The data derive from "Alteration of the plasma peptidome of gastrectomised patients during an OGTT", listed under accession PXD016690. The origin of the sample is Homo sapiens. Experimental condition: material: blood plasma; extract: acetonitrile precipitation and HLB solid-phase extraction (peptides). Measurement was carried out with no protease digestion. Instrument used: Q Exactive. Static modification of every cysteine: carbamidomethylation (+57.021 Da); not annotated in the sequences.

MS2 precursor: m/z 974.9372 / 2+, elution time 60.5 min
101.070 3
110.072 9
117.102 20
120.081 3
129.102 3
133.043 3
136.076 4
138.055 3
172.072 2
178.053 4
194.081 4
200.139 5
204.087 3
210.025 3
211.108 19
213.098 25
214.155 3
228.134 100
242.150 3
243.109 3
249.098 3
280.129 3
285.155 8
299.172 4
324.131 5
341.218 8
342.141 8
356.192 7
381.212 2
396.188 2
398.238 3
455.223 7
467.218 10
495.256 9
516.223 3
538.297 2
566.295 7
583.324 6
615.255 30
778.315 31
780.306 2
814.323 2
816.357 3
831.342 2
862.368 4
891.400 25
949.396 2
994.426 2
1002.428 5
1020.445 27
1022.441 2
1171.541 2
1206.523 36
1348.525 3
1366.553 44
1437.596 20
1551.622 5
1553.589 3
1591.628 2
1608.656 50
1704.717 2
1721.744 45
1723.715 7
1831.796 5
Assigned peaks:
213.098  y2
342.141  y3
455.223  y4
615.255  y5
778.315  y6
891.400  y7
1020.445  y8
1206.523  y9
1366.553  y10
1437.596  y11
1551.622  y12
1608.656  y13
1721.744  y14
228.134  b2
341.218  b3
398.238  b4
583.324  b6
324.131  y3-H2O
1002.428  y8-H2O
1591.628  y13-NH3
1704.717  y14-NH3
1831.796  y15-H2O
211.108  b2-NH3
381.212  b4-NH3
495.256  b5-NH3
566.295  b6-NH3
200.139  a2
172.072  int GN
214.155  int QI-CO
242.150  int QI
243.109  int GNA
285.155  int IGN
299.172  int QIG
356.192  int IGNA
101.070  imm Q
110.072  imm H
133.043  imm C(cam)
136.076  imm Y
Likeliest peptide: VQIGNACWELYCLEHG - 99%
Modified residues: only the fixed ones | Theoretical neutral mass: 1947.8608 Da | Precursor mass error: -0.5 ppm | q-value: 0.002 | Observed mass: 1947.860 Da